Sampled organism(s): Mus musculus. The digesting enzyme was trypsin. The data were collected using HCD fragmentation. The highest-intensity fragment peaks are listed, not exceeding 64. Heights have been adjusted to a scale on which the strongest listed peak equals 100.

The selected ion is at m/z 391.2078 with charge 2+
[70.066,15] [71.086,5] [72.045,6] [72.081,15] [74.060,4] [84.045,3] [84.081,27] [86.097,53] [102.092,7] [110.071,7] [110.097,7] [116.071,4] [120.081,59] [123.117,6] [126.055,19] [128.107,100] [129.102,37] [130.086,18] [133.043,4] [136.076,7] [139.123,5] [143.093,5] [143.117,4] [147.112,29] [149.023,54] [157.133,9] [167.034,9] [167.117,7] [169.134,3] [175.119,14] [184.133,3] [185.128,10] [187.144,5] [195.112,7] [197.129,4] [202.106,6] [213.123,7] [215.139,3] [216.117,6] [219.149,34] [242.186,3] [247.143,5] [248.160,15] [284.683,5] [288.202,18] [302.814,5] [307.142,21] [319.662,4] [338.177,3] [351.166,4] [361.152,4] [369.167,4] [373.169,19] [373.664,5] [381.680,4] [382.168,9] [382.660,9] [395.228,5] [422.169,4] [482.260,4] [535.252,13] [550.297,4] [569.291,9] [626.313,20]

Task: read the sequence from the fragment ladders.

The neutral mass is 780.401 Da for the 2+ precursor at m/z 391.2078.

From a start of water plus a proton (19.018), the y ions read from the C-terminal end:
y1 147.112: +128.094 = K
y2 248.160: +101.048 = T
y3 395.228: +147.068 = F
y4 482.260: +87.032 = S
y5 569.291: +87.031 = S
y6 626.313: +57.022 = G
End of the y ladder to MH+: 155.10 = L/I with the terminal +42.01

With a calculated mass of 780.402 Da, [Acetyl]-LGSSFTK is the matched peptide. Note that the steps do not separate L from I.

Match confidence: 90%
Labelled peaks:
128.107 a1+
120.081 immonium F
86.097 immonium L/I
129.102 y1-H2O+
147.112 y1+
84.081 immonium K-NH3
626.313 y6+
130.086 y1-NH3+
248.160 y2+
185.128 a2+
569.291 y5+
195.112 b2-H2O+
213.123 b2+
395.228 y3+
482.260 y4+
74.060 immonium T